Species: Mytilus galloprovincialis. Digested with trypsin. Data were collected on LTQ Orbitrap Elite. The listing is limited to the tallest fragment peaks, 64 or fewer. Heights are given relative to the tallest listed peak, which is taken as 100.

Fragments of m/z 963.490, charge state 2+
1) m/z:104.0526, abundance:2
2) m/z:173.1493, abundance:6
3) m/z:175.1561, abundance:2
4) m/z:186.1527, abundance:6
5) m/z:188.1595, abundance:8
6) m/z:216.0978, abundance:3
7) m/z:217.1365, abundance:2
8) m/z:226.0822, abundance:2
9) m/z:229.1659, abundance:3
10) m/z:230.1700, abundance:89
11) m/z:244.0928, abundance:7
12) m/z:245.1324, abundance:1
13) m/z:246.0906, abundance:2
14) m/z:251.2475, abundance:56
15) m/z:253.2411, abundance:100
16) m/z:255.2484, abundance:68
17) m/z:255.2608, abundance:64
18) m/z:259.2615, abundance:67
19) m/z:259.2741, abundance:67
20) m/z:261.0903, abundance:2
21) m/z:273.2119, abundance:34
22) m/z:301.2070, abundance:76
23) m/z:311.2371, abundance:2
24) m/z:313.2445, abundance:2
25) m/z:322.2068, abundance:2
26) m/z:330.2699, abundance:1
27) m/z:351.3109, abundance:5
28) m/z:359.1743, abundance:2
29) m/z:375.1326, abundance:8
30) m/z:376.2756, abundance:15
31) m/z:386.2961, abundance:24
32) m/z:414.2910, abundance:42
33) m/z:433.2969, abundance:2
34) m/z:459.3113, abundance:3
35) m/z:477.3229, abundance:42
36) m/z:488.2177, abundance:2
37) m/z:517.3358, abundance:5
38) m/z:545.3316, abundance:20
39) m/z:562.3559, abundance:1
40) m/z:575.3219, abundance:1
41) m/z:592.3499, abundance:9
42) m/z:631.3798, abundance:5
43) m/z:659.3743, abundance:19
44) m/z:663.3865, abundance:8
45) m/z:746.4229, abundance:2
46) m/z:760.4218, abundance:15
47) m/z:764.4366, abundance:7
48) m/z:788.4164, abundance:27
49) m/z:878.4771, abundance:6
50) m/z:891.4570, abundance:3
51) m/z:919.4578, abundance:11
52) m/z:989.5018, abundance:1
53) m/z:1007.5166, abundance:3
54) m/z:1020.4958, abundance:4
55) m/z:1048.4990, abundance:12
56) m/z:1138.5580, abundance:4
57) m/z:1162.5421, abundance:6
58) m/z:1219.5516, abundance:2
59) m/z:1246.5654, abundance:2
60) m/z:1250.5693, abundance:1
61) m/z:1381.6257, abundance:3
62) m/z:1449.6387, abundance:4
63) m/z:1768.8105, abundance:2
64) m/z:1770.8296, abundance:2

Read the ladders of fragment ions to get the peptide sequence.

For precursor m/z 963.490 and charge 2+: neutral mass 1924.965 Da.

y series (read from the C-terminus; start 19.018, water plus a proton):
y1 376.2756: +357.2578 = K(+229.16)
y2 477.3229: +101.0473 = T
y3 592.3499: +115.0270 = D
y4 663.3865: +71.0366 = A
y5 764.4366: +101.0501 = T
y6 878.4771: +114.0405 = N
y7 1007.5166: +129.0395 = E
y8 1138.5580: +131.0414 = M
Whole peptide (MH+) minus the last y ion: 787.41 = a gap (residues unknown)

b series, N-terminal residue first, counted from a proton (1.007):
b1 301.2070: +300.1997 = A with the terminal +229.16
b2 414.2910: +113.0840 = L/I
b3 545.3316: +131.0406 = M
b4 659.3743: +114.0427 = N
b5 788.4164: +129.0421 = E
b6 919.4578: +131.0414 = M
b7 1048.4990: +129.0412 = E
b8 1162.5421: +114.0431 = N

The peptide in the match is (+229.16)-AIMNEMENTADTK(+229.16), at 1924.964 Da by calculation. The masses do not tell L from I, so that choice is not read from the ladders.

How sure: 0.99
Fragment ions: 230.1700 cleaved tag | 301.2070 b(1) | 477.3229 y(2) | 414.2910 b(2) | 273.2119 a(1) | 788.4164 b(5) | 386.2961 a(2) | 545.3316 b(3) | 659.3743 b(4) | 376.2756 y(1) | 760.4218 a(5) | 1048.4990 b(7) | 919.4578 b(6) | 592.3499 y(3) | 375.1326 internal MNE | 663.3865 y(4) | 764.4366 y(5) | 878.4771 y(6) | 1162.5421 b(8) | 631.3798 a(4) | 517.3358 a(3) | 1138.5580 y(8) | 891.4570 a(6) | 1007.5166 y(7) | 459.3113 y(2)-H2O | 104.0526 imm(M) | 1246.5654 b(9)-NH3 | 488.2177 internal IMNE | 359.1743 internal IMN | 746.4229 y(5)-H2O | 575.3219 y(3)-NH3 | 989.5018 y(7)-H2O | 1250.5693 y(9)-NH3